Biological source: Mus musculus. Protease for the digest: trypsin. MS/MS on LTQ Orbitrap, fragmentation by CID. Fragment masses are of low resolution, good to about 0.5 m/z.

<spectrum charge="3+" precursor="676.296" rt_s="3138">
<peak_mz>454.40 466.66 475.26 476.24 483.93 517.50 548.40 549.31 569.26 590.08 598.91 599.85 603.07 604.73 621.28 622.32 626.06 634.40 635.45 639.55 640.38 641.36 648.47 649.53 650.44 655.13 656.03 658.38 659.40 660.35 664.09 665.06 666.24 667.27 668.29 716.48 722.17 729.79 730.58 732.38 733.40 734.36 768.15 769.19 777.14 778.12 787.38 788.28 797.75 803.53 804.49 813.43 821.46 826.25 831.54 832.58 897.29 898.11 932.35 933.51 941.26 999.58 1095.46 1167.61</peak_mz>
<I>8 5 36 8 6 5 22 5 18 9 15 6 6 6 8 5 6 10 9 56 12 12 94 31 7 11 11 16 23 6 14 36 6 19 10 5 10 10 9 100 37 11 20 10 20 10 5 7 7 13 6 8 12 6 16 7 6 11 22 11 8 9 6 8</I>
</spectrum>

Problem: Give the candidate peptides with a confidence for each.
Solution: {"KSC(cam)VPSC(cam)FETVYDGYSK": "very likely"}

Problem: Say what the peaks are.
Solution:
454.40: y4
466.66: y8²⁺
475.26: b4
476.24: b4+i
483.93: b8²⁺
548.40: b9²⁺
569.26: y5
598.91: b10²⁺
604.73: y10²⁺
639.55: b11-H2O²⁺
641.36: b6-H2O
648.47: b11²⁺
659.40: b6
660.35: b6+i
729.79: b12²⁺
732.38: y6
733.40: y6+i
777.14: y13²⁺
787.38: b13²⁺
813.43: y7-H2O
831.54: y7
832.58: y7+i
1095.46: b9